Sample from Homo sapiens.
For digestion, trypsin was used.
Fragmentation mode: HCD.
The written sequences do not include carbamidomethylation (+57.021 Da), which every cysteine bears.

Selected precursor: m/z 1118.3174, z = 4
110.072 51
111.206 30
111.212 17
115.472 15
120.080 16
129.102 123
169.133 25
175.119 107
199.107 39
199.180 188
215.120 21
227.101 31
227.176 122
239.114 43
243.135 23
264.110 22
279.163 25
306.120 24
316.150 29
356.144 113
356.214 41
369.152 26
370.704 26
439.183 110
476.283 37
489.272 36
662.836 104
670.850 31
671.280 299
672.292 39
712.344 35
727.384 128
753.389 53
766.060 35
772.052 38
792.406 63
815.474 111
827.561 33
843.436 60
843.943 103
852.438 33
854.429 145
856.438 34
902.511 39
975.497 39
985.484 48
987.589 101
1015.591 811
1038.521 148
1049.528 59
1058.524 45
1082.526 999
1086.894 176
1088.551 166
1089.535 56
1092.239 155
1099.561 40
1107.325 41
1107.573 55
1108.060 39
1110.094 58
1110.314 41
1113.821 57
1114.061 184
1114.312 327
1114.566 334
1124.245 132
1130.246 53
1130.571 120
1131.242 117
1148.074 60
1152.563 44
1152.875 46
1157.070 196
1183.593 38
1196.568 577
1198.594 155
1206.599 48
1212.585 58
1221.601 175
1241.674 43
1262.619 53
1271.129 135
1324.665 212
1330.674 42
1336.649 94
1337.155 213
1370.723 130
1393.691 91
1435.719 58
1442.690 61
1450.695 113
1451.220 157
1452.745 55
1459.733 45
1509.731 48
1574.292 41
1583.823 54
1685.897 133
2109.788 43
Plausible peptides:
#1 ILEFVGRSLPEETVDLMVEHTSFKEMKKNPMTNYTTVR - confident, 99%
Elemental formula: C197H317N51O61S3
Calculated monoisotopic mass: 4469.2433 Da
Precursor error: -0.6 ppm
Source protein: Sulfotransferase 1A2 (SULT1A2, P50226)
Residues: 207-244
Protein's organism: Homo sapiens
Precursor neutral mass: 4469.240 Da
Order not shown by the fragments: F4-R7, P10-E11, T13-V14, S22-E25, N33-Y34, T35-V37
Peak assignments:
1082.526,y9
1015.591,b9
1196.568,y10
1114.566,p-NH3++++ M+2
1114.312,p-NH3++++ M+1
1337.155,y22++ M+1
1324.665,y11
1157.070,y19++
199.180,a2
1114.061,p-NH3++++
1221.601,y20++
1088.551,y18++
1198.594,b21++
1092.239,b28+++
854.429,y7
1271.129,y21++
1685.897,b15
1370.723,b12
727.384,b13-H2O++
227.176,b2
1130.571,b29+++ M+1
356.144,int(PEE)
1450.695,y24++
815.474,b7
175.119,y1
662.836,y11++
843.943,b15++ M+1
987.589,a9
1336.649,y22++
792.406,y13++
1148.074,b20++
843.436,b15++
1049.528,b27+++
1212.585,y20-H2O++
1435.719,y12-NH3
1113.821,p-H2O++++
1452.745,y12
1583.823,y13
753.389,y6
1262.619,y21-NH3++
1130.246,b29+++
110.072,imm. H
1509.731,b26++
985.484,y8
1152.563,y29+++
239.114,int(HT)
1241.674,b11
356.214,b3
199.107,int(PE-CO)
902.511,b8
476.283,y4
489.272,int(LEFV)
227.101,int(PE)
316.150,int(TVD)
243.135,int(LE)
120.080,imm. F